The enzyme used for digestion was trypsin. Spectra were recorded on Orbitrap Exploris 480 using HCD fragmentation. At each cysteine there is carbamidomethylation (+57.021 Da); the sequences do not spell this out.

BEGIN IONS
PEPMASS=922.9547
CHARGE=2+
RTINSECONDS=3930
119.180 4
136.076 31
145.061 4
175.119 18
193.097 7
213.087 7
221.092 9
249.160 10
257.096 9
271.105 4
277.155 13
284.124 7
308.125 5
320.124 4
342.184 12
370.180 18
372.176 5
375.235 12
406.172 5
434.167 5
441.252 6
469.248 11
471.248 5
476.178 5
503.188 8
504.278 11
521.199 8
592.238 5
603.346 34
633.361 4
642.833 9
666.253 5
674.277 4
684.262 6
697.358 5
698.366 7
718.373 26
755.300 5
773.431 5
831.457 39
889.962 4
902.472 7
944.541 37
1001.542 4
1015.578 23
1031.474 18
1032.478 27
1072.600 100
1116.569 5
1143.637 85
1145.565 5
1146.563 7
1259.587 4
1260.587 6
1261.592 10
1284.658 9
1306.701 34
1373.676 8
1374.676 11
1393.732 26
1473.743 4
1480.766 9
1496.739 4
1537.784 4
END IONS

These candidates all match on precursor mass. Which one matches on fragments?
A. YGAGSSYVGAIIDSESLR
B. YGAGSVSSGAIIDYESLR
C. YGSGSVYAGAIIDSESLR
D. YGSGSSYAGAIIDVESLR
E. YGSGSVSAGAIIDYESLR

D, sequence YGSGSSYAGAIIDVESLR.

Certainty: 0.99
Assignments: {"immonium Y": 136.076, "internal GS": 145.061, "y1": 175.119, "a2": 193.097, "b2": 221.092, "b3": 308.125, "y3": 375.235, "b5-18": 434.167, "y4": 504.278, "b6-18": 521.199, "y5": 603.346, "b7-18": 684.262, "y6": 718.373, "b8-18": 755.300, "y7": 831.457, "y8": 944.541, "y9": 1015.578, "y10": 1072.600, "y11": 1143.637, "y12": 1306.701, "y13": 1393.732, "y14": 1480.766, "y15": 1537.784}
Likely co-fragmented peptide: LYAPDPADVEWANGVVK (2+), giving b2 277.155, y7 773.431, y8 902.472, y9 1001.542, y10 1116.569, y12 1284.658, y14 1496.739